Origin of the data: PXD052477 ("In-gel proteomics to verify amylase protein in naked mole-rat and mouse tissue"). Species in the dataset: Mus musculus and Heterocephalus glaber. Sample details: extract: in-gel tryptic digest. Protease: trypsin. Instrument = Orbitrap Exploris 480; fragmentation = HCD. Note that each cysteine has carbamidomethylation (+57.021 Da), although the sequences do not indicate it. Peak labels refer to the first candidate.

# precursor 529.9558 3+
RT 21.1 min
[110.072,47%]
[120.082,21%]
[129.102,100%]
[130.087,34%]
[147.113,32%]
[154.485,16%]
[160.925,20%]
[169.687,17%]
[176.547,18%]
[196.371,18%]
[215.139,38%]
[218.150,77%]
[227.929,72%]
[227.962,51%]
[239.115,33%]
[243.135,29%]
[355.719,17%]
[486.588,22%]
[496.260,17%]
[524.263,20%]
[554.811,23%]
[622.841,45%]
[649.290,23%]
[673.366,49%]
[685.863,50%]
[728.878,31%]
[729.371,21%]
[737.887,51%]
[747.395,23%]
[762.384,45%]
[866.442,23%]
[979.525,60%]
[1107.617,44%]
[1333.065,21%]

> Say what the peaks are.
129.102 y1-H2O | 218.150 y2 | 979.525 y8 | 737.887 y12++ | 685.863 b11++ | 673.366 y11++ | 110.072 H immonium | 622.841 y10++ | 1107.617 y9 | 215.139 a2 | 130.087 y1-NH3 | 239.115 int. TH | 147.113 y1 | 728.878 y12-H2O++ | 243.135 b2 | 866.442 y7 | 554.811 b9-H2O++ | 120.082 F immonium | 729.371 y12-NH3++

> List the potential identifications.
{"IETHKLTFREN(+0.98)AK": 0.98}

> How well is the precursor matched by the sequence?
The calculated m/z comes out at 529.9545, for an error of +2.5 ppm.